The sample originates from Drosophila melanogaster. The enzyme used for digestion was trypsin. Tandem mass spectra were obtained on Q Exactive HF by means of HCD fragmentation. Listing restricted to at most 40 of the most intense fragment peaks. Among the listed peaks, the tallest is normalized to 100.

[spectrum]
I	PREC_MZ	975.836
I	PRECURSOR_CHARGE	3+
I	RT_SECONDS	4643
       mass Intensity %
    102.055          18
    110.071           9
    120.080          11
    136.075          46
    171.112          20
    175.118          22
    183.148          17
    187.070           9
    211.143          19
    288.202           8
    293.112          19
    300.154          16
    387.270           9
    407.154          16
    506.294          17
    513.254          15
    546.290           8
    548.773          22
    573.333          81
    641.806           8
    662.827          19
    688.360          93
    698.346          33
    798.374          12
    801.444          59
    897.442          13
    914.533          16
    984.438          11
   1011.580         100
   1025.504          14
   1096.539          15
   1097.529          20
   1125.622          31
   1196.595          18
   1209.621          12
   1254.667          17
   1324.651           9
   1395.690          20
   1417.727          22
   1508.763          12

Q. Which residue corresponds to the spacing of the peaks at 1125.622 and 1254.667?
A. Gap 129.045: glutamate (E), residue mass 129.043.

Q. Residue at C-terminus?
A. R, that is, arginine.

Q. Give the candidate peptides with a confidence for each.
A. LGEPSEYAHLVQAIYENPLLN[Deamidated]GEVIR
Confidence: very high

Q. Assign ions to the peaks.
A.
- imm(E), 102.055
- imm(H), 110.071
- imm(Y), 136.075
- b2, 171.112
- y1, 175.118
- PL-28 internal, 183.148
- GE internal, 187.070
- PL internal, 211.143
- y2, 288.202
- EY internal, 293.112
- b3, 300.154
- y3, 387.270
- YEN internal, 407.154
- y9^2, 506.294
- y5, 573.333
- b12^2, 662.827
- y6, 688.360
- b13^2, 698.346
- y7, 801.444
- y8, 914.533
- b9, 984.438
- y9, 1011.580
- b10, 1097.529
- y10, 1125.622
- b11, 1196.595
- y11, 1254.667
- b12, 1324.651
- b13, 1395.690
- y12, 1417.727
- b14, 1508.763

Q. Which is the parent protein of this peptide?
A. 3-hydroxyacyl-CoA dehydrogenase type-2 (scu, O18404), residues 221 to 246.

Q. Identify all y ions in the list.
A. y1, y2, y3, y5, y6, y7, y8, y9, y10, y11 and y12.

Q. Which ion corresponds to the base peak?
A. You are looking at y9 at m/z 1011.580, which corresponds to the last 9 residues (PLLNGEVIR), charge 1+.